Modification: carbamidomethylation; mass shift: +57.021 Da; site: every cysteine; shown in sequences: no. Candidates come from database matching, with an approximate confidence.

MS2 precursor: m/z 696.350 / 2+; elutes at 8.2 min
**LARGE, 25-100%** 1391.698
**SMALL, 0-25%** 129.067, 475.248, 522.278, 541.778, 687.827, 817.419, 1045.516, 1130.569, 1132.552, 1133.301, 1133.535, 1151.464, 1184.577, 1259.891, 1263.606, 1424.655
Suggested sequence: KMSEVAIEQNSR
Probability correct: 0.90
Elemental formula: C56H98N18O21S | Calculated monoisotopic mass: 1390.6875 Da | Matched intensity: 82% | Order taken from the database: E4-V5, A6-N10, S11-R12
Identified fragments:
* 687.827 = prec-17(2+)
* 817.419 = y7
* 1045.516 = y9
* 1130.569 = b10
* 1132.552 = y10
* 1263.606 = y11
* 1391.698 = prec

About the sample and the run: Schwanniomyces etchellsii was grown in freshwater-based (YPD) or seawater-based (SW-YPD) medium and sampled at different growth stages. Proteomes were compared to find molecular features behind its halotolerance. Conditions of this sample: organism: Schwanniomyces etchellsii; strain: CECT 11406; material: yeast cells. Protease: trypsin. Instrument | TripleTOF 6600+.